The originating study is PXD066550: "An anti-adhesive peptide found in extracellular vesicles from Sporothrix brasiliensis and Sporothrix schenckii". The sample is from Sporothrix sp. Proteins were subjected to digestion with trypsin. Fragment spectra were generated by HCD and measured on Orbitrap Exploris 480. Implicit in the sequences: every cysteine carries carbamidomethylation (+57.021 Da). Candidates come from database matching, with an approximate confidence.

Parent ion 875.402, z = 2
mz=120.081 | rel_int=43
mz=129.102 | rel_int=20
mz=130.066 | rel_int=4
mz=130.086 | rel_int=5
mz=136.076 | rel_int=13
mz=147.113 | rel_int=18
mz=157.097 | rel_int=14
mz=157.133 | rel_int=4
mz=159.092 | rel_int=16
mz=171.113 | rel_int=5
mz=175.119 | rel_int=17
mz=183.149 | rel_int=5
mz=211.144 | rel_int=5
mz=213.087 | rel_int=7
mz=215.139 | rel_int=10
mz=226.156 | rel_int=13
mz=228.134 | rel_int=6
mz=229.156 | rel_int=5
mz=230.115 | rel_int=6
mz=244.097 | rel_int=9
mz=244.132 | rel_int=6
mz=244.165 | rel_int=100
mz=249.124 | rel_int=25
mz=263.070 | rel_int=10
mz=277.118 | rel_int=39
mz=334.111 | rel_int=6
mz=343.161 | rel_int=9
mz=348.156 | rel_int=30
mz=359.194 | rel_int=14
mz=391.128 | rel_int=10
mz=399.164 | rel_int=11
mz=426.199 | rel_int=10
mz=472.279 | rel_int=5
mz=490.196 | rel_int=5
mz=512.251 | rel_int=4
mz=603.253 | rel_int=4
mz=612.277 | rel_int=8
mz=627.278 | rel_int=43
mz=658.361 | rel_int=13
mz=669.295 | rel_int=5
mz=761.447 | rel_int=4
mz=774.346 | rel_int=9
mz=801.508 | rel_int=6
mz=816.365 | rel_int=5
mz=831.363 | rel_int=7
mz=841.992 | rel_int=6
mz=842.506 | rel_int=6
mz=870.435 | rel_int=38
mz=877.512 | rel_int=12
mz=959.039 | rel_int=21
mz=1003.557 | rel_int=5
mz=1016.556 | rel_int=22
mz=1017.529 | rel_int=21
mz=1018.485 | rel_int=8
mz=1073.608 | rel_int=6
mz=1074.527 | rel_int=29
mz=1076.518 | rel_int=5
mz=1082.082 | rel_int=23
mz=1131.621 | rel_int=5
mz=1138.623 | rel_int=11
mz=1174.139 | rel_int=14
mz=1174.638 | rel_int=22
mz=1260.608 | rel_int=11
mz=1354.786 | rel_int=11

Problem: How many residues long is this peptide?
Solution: The peptide is 15 residues long.

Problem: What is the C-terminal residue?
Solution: Lysine [K].

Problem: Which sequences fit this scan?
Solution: VGADM(+15.99)WGFPDWIDPK - 99%

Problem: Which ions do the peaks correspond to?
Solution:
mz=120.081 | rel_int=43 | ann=imm. F
mz=129.102 | rel_int=20 | ann=a2+
mz=130.066 | rel_int=4 | ann=?
mz=130.086 | rel_int=5 | ann=y1-NH3+
mz=136.076 | rel_int=13 | ann=?
mz=147.113 | rel_int=18 | ann=y1+
mz=157.097 | rel_int=14 | ann=b2+
mz=157.133 | rel_int=4 | ann=?
mz=159.092 | rel_int=16 | ann=imm. W
mz=171.113 | rel_int=5 | ann=?
mz=175.119 | rel_int=17 | ann=?
mz=183.149 | rel_int=5 | ann=?
mz=211.144 | rel_int=5 | ann=?
mz=213.087 | rel_int=7 | ann=?
mz=215.139 | rel_int=10 | ann=?
mz=226.156 | rel_int=13 | ann=y2-H2O+
mz=228.134 | rel_int=6 | ann=b3+
mz=229.156 | rel_int=5 | ann=?
mz=230.115 | rel_int=6 | ann=?
mz=244.097 | rel_int=9 | ann=?
mz=244.132 | rel_int=6 | ann=?
mz=244.165 | rel_int=100 | ann=y2+
mz=249.124 | rel_int=25 | ann=?
mz=263.070 | rel_int=10 | ann=?
mz=277.118 | rel_int=39 | ann=?
mz=334.111 | rel_int=6 | ann=?
mz=343.161 | rel_int=9 | ann=b4+
mz=348.156 | rel_int=30 | ann=?
mz=359.194 | rel_int=14 | ann=y3+
mz=391.128 | rel_int=10 | ann=internal-GADM(+15.99)
mz=399.164 | rel_int=11 | ann=internal-PDW
mz=426.199 | rel_int=10 | ann=b5-CH4SO+
mz=472.279 | rel_int=5 | ann=y4+
mz=490.196 | rel_int=5 | ann=b5+
mz=512.251 | rel_int=4 | ann=internal-PDWI
mz=603.253 | rel_int=4 | ann=?
mz=612.277 | rel_int=8 | ann=b6-CH4SO+
mz=627.278 | rel_int=43 | ann=internal-PDWID
mz=658.361 | rel_int=13 | ann=y5+
mz=669.295 | rel_int=5 | ann=b7-CH4SO+
mz=761.447 | rel_int=4 | ann=?
mz=774.346 | rel_int=9 | ann=?
mz=801.508 | rel_int=6 | ann=?
mz=816.365 | rel_int=5 | ann=b8-CH4SO+
mz=831.363 | rel_int=7 | ann=?
mz=841.992 | rel_int=6 | ann=?
mz=842.506 | rel_int=6 | ann=?
mz=870.435 | rel_int=38 | ann=y7+
mz=877.512 | rel_int=12 | ann=?
mz=959.039 | rel_int=21 | ann=?
mz=1003.557 | rel_int=5 | ann=?
mz=1016.556 | rel_int=22 | ann=?
mz=1017.529 | rel_int=21 | ann=?
mz=1018.485 | rel_int=8 | ann=?
mz=1073.608 | rel_int=6 | ann=?
mz=1074.527 | rel_int=29 | ann=y9+
mz=1076.518 | rel_int=5 | ann=?
mz=1082.082 | rel_int=23 | ann=?
mz=1131.621 | rel_int=5 | ann=?
mz=1138.623 | rel_int=11 | ann=?
mz=1174.139 | rel_int=14 | ann=?
mz=1174.638 | rel_int=22 | ann=?
mz=1260.608 | rel_int=11 | ann=y10+
mz=1354.786 | rel_int=11 | ann=?